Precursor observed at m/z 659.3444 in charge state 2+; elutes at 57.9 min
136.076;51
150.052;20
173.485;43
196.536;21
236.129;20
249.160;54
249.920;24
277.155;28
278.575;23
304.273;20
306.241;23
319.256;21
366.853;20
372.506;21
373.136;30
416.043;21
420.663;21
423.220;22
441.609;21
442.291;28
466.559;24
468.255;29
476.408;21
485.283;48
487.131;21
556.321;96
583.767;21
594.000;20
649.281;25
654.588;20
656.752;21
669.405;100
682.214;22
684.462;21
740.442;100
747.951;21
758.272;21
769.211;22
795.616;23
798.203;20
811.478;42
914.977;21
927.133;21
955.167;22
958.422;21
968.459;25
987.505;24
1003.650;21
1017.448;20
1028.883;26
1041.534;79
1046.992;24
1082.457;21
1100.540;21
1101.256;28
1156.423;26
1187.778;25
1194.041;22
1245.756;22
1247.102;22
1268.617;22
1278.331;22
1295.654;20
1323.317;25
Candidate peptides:
* IYDDAAIAPVNR: confident
Modified residues: none
Formula: C58H92N16O19
Monoisotopic mass: 1316.6725 Da
Precursor mass error: +1.4 ppm
Protein: CR019 protein (CHLRE_03g170450v5, Q84X78)
Protein positions: 13-24
Neutral mass: 1316.674 Da
Stretches of unproven order: I1-Y2, P9-R12
What each peak is:
740.442  y7
669.405  y6
556.321  y5
1041.534  y10
249.160  a2
136.076  Imm-Y
485.283  y4
811.478  y8
373.136  internal-DDAA
468.255  y4-NH3
277.155  b2
649.281  b6

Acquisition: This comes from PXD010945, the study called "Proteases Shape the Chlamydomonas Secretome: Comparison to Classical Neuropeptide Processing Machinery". Sample organism: Chlamydomonas reinhardtii. The enzyme used for digestion was trypsin. Measurements were performed with Orbitrap Fusion as the instrument.